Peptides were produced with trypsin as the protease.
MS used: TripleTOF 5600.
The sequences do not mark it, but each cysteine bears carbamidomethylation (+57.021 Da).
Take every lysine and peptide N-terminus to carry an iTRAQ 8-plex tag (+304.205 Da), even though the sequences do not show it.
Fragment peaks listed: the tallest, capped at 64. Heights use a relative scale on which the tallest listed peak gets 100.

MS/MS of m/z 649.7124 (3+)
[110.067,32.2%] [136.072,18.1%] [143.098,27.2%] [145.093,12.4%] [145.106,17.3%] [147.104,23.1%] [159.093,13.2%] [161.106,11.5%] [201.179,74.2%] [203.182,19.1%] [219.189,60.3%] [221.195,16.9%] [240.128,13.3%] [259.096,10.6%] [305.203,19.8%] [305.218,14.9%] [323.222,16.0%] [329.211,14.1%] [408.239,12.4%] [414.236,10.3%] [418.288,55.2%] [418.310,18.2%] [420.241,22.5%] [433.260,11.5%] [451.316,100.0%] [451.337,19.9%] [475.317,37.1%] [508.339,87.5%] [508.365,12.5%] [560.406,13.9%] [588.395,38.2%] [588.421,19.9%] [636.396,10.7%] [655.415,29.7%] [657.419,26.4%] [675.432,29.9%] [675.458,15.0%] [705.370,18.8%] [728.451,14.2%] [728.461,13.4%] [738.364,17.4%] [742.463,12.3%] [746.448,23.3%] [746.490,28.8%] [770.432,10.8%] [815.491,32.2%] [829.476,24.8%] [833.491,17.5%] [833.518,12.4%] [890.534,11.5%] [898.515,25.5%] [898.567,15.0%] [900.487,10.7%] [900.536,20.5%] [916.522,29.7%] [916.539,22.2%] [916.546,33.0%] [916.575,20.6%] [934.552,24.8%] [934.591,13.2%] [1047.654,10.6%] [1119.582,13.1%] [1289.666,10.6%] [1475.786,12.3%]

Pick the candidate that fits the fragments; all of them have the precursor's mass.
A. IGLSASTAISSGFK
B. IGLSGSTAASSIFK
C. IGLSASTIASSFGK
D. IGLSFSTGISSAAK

Choice C (IGLSASTIASSFGK). Matched b and y ion counts: 8 for A, 4 for B, 10 for C and 4 for D.

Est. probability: 99%
Peak labels:
451.316  y1
508.339  y2
655.415  y3
829.476  y5
475.317  b2
588.395  b3
675.432  b4
833.491  b6
934.552  b7
1047.654  b8
657.419  b4-18
728.461  b5-18
815.491  b6-18
916.539  b7-18
560.406  a3